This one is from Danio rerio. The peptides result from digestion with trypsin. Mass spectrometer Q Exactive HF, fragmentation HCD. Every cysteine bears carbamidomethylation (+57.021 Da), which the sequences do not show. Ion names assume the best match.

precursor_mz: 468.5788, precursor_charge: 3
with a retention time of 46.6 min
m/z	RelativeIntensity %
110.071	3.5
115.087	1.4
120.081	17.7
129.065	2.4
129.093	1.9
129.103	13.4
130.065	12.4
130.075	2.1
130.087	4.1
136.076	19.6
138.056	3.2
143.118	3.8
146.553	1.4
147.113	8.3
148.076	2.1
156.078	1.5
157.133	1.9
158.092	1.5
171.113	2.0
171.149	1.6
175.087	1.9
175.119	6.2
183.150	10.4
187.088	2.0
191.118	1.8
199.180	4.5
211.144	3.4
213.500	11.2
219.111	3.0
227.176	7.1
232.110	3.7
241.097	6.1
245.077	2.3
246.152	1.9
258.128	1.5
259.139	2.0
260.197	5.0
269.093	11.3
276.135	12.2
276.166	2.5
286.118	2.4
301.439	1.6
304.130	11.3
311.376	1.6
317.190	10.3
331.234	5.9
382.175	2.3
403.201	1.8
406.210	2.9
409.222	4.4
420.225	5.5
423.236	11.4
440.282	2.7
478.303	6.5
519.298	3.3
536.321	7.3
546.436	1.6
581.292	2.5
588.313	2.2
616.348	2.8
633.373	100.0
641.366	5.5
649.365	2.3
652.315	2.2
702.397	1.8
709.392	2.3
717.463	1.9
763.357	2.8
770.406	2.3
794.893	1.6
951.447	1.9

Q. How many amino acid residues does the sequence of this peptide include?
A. The peptide is 11 residues long.

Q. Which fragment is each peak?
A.
147.113 → y1 +K
260.197 → y2 +I
331.234 → y3 +A
478.303 → y4 +F
641.366 → y5 +Y
770.406 → y6 +E
420.225 → b3 +KQY
519.298 → b4 +V
763.357 → b6 +DE
129.103 → y1-H2O
130.087 → y1-NH3
403.201 → b3-NH3
382.175 → internal-YFA
120.081 → F immonium
136.076 → Y immonium

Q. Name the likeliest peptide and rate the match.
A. KQYVDEYFAIK, probability 99%

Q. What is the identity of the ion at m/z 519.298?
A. The signal at m/z 519.298 corresponds to b4, namely the first 4 residues (KQYV), charge 1+.

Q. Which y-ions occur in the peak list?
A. y1, y2, y3, y4, y5 and y6.

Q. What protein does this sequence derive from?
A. Apolipoprotein Bb, tandem duplicate 1 isoform X1 (apobb.1, A0A8M2B7H0), residues 2101 to 2111.

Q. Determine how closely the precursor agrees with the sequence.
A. Since the calculated m/z is 468.5784, the error works out to +0.9 ppm.